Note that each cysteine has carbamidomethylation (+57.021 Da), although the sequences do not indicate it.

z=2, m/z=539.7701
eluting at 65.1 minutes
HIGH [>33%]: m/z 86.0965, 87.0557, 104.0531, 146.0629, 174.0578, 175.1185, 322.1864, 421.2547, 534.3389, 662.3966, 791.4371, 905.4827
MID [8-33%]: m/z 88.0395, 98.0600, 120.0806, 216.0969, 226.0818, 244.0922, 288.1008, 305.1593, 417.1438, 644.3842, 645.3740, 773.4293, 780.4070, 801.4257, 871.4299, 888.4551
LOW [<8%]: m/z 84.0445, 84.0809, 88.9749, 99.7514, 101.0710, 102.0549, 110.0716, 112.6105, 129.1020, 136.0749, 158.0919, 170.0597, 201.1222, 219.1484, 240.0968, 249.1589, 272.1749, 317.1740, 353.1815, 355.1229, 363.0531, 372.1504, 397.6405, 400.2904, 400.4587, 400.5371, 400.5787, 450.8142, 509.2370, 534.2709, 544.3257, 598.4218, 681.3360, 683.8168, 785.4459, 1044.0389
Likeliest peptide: (+42.01)-MNEQLVFR (prob. 0.99)
Modified residues: acetylation on the N-terminus
Calculated monoisotopic mass: 1077.5277 Da
Intensity explained: 79%
Bond coverage: 7 of 7
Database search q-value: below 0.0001
Protein's organism: Schistosoma mansoni
Measured neutral mass: 1077.526 Da
Annotated peaks:
- y1, 175.1185
- y2, 322.1864
- y3, 421.2547
- y4, 534.3389
- y5, 662.3966
- y6, 791.4371
- y7, 905.4827
- b1, 174.0578
- b2, 288.1008
- b3, 417.1438
- y1-NH3, 158.0919
- y2-NH3, 305.1593
- y5-NH3, 645.3740
- y6-H2O, 773.4293
- y7-NH3, 888.4551
- a1, 146.0629
- int NE-CO, 216.0969
- int NE-H2O, 226.0818
- int NE, 244.0922
- int NEQ, 372.1504
- immonium E-H2O, 84.0445
- immonium L/I, 86.0965
- immonium N, 87.0557
- immonium Q, 101.0710
- immonium E, 102.0549
- immonium M, 104.0531
- immonium F, 120.0806

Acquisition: Organism of origin: Schistosoma mansoni. Experimental condition: material: esophageal fragment of adult worm; time: adult, 45 days after mouse infection. Digestion of the proteins employed trypsin. The peptides were measured on Q Exactive HF.